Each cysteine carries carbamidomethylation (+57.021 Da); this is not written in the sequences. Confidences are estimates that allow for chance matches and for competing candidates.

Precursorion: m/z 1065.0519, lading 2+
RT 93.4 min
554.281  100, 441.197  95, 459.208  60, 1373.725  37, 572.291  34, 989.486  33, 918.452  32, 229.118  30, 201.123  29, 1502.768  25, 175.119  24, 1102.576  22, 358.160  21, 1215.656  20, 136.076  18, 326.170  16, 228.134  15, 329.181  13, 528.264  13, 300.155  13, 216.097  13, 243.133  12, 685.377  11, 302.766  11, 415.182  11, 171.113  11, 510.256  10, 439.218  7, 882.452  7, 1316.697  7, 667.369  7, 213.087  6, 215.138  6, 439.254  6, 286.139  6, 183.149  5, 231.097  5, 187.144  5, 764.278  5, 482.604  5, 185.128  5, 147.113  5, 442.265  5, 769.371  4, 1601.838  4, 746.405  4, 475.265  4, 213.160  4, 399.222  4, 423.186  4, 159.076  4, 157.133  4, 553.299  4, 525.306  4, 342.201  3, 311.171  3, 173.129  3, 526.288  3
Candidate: EVLDAVEGTLIAGDETLLDR
Estimated confidence: 99%
PTMs: none; Elemental formula: C91H153N23O35; Calculated mass: 2128.0899 Da; Share of listed intensity explained: 45%; Bonds covered: 12 of 19; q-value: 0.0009
Labelled peaks:
  459.21 int(DETL)
  1373.73 y13
  989.49 y9
  918.45 y8
  229.12 b2
  201.12 a2
  1502.77 y14
  175.12 y1
  1102.58 y10
  1215.66 y11
  528.26 b5
  300.16 int(LDA)
  415.18 int(DAVE)
  510.26 b5-H2O
  439.22 b4-H2O
  1316.70 y12
  286.14 int(DAV)
  1601.84 y15
  746.41 y6
  399.22 int(VLDA)
  342.20 b3

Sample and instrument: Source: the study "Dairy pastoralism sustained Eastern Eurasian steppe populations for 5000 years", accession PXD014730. Experimental condition: organism: Homo sapiens (ancient); material: dental calculus; extract: demineralized, SP3 protein extraction. Proteolytic enzyme: trypsin. The instrument used was Q Exactive.